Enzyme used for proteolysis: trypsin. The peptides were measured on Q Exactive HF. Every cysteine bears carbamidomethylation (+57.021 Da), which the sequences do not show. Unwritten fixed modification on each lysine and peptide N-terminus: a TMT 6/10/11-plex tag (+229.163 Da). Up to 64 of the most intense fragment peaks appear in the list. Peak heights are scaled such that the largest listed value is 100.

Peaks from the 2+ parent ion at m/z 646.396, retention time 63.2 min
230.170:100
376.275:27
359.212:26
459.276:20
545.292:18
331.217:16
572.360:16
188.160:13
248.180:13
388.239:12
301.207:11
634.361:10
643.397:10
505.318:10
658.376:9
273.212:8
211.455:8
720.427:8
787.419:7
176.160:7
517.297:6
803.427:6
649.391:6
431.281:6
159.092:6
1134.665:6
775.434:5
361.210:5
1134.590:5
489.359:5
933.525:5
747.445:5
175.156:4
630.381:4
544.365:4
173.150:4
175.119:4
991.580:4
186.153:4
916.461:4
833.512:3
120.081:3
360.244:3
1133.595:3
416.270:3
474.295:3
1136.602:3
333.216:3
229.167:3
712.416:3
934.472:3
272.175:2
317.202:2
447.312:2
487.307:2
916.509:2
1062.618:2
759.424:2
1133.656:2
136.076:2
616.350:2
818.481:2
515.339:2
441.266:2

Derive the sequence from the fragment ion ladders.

The precursor at m/z 646.396 with charge 2+ has a neutral mass of 1290.777 Da.

The y ions, taken from the C-terminus, build up from water plus a proton (19.018):
y1 376.275: +357.257 = K(+229.16)
y2 489.359: +113.084 = L/I
y3 649.391: +160.032 = C(+57.02)
y4 720.427: +71.036 = A
y5 833.512: +113.085 = L/I
y7 991.580: +158.068 = a gap that may be A + S, or G + T (this step gives no order)
Going from the last y ion to the whole peptide (MH+): 300.20 = A with the terminal +229.16

b series (read from the N-terminus; start 1.007, a proton):
b1 301.207: +300.200 = A with the terminal +229.16
b2 388.239: +87.032 = S
b3 459.276: +71.037 = A
b4 572.360: +113.084 = L/I
b5 643.397: +71.037 = A
b6 803.427: +160.030 = C(+57.02)
b7 916.509: +113.082 = L/I
Delta (MH+ - H2O - last b): 357.27 = K(+229.16)

For the matched peptide, ASALACLK, the calculated mass is 1290.774 Da. Caveat: nothing in these steps tells L from I.

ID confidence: secure, 99%
Marked peaks: 376.275 -> y1+ +K; 489.359 -> y2+ +L; 649.391 -> y3+ +C; 720.427 -> y4+ +A; 833.512 -> y5+ +L; 991.580 -> y7+ +SA; 301.207 -> b1+ +A; 388.239 -> b2+ +S; 459.276 -> b3+ +A; 572.360 -> b4+ +L; 643.397 -> b5+ +A; 803.427 -> b6+ +C; 916.509 -> b7+ +L; 441.266 -> b3-H2O+; 273.212 -> a1+; 360.244 -> a2+; 431.281 -> a3+; 544.365 -> a4+; 775.434 -> a6+; 230.170 -> intact tag